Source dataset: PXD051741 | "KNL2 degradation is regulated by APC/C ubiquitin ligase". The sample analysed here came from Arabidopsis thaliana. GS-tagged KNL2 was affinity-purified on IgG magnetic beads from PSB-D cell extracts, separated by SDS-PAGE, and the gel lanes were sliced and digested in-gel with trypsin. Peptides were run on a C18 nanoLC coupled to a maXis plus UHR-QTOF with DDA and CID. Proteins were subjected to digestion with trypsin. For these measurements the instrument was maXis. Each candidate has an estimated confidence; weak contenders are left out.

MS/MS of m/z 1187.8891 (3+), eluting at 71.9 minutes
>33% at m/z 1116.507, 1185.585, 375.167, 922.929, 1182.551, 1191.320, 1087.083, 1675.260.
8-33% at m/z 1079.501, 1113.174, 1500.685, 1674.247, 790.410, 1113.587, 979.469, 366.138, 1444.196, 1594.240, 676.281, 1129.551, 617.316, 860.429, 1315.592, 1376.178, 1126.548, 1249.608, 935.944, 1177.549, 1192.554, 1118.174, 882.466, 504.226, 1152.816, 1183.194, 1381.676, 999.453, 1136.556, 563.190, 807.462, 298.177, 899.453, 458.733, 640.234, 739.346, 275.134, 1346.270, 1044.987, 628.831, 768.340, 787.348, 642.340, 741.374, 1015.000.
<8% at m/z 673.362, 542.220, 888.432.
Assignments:
922.929: y15++
979.469: y16++
1079.501: y18++
1185.585: y20++
1594.240: y27++
1674.247: y28++
1116.507: y28+++
375.167: b3+
676.281: b5+
563.190: int. C(+57.02)WDT
Best match: TIC(+57.02)WDTNTAEIVAELPAGNNWNFDVHWYPK (confidence 0.60)
Neutral mass: 3560.645 Da